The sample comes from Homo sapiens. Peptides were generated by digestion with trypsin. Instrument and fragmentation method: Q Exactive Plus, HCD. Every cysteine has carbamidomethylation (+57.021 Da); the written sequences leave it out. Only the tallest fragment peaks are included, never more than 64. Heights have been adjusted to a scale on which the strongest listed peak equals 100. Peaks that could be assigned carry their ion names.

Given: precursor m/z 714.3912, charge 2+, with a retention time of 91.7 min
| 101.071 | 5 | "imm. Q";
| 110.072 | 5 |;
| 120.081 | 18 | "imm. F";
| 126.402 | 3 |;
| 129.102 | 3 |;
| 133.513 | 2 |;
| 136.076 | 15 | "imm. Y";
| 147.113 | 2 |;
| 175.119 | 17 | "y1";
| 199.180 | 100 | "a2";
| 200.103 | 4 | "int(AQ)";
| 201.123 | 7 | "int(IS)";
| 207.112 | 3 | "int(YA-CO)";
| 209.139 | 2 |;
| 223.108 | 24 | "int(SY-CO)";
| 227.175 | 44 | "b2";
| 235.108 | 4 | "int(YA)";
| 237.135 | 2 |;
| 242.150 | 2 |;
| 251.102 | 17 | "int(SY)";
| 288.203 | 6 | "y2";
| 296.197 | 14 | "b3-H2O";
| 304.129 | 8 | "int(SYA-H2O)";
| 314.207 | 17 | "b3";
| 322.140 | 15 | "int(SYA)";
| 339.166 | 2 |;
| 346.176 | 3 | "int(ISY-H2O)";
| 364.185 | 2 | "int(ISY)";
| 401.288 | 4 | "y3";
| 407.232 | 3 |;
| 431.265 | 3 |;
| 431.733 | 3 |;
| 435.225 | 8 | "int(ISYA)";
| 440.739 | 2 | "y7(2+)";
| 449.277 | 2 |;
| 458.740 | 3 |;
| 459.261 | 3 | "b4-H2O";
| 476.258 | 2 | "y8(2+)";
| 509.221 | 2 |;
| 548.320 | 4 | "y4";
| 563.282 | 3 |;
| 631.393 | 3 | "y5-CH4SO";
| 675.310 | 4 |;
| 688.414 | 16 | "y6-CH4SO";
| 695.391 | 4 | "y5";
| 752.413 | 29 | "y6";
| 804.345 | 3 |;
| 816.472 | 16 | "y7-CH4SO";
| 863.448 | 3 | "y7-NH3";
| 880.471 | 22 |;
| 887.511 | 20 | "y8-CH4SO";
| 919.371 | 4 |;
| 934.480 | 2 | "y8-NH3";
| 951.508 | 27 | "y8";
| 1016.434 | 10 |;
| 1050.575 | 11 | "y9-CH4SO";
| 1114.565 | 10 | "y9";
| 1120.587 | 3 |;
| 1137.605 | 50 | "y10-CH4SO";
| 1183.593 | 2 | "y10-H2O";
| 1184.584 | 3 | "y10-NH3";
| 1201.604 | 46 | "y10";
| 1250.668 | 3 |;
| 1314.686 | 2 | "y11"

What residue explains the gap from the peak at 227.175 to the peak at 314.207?
They sit 87.032 apart, and that matches serine (S) (residue mass 87.032).

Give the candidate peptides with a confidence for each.
IISYAQGFM(+15.99)LLR, 0.99

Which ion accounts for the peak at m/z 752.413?
m/z 752.413, ion y6, the last 6 residues (GFMLLR), charge 1+.

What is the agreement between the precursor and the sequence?
That is an error of +2.5 ppm, since the calculated m/z is 714.3894.